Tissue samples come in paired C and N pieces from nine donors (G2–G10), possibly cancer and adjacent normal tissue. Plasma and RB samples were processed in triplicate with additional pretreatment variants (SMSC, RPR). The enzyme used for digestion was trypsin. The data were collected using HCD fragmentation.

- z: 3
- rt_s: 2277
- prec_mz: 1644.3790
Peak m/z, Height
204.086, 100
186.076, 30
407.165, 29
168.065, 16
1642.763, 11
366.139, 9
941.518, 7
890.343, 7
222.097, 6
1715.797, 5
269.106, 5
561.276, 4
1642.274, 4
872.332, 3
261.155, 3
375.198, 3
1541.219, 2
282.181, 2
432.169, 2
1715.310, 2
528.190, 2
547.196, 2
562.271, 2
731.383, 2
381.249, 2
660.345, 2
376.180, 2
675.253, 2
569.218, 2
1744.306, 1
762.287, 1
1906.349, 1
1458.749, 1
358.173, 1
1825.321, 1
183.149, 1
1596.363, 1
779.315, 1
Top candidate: no peptide assigned
Precursor neutral mass: 4930.115 Da